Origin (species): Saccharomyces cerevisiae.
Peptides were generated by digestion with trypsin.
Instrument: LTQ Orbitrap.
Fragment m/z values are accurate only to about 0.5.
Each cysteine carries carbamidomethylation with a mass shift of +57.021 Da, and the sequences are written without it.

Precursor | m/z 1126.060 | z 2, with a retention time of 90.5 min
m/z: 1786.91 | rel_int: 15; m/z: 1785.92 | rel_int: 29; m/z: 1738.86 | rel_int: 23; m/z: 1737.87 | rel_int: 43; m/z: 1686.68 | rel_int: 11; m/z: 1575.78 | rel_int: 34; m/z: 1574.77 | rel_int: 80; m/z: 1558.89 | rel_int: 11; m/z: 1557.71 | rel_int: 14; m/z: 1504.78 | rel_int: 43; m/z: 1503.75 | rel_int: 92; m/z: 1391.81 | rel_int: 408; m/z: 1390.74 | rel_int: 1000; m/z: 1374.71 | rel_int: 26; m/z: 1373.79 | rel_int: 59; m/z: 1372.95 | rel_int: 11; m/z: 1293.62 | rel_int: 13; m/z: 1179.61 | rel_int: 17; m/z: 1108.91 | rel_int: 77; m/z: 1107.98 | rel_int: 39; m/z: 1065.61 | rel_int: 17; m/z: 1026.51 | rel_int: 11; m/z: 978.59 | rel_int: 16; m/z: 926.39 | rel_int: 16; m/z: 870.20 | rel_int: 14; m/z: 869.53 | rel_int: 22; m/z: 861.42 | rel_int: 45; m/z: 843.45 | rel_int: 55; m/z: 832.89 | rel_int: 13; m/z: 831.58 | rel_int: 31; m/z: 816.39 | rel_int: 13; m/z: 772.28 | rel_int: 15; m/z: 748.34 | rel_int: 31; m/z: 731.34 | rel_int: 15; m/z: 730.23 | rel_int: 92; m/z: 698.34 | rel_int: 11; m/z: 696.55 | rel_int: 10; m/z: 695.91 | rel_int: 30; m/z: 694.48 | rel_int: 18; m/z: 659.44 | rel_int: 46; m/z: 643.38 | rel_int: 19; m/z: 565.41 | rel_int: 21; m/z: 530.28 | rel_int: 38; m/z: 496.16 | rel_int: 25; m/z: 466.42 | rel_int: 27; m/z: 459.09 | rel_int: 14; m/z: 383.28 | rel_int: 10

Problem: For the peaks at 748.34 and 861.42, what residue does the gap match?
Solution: Here the gap is 113.08, a match for leucine or isoleucine (L/I) with its residue mass of 113.08.

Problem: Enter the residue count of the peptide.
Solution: 19 residues in total.

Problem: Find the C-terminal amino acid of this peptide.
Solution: Arginine, symbol R.

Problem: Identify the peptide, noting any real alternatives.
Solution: EASLLYAIPNNSFHEVYQR
ID confidence: 99%

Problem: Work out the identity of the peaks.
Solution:
466.42 y(3)
496.16 b(5)-H2O
565.41 y(4)
659.44 b(6)-H2O
694.48 y(5)
695.91 y(11)^2
730.23 b(7)-H2O
731.34 b(7)-H2O iso1
748.34 b(7)
831.58 y(6)
843.45 b(8)-H2O
861.42 b(8)
869.53 y(14)^2
978.59 y(7)
1065.61 y(8)
1373.79 y(11)-NH3
1374.71 y(11)-NH3 iso1
1390.74 y(11)
1391.81 y(11) iso1
1503.75 y(12)
1504.78 y(12) iso1
1574.77 y(13)
1575.78 y(13) iso1
1737.87 y(14)
1738.86 y(14) iso1
1785.92 b(16)
1786.91 b(16) iso1

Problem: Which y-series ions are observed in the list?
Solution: y3, y4, y5, y6, y7, y8, y11, y12, y13 and y14.

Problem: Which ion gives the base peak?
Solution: The peak at m/z 1390.74 is the ion y(11), which here means the last 11 residues (PNNSFHEVYQR), charge 1+.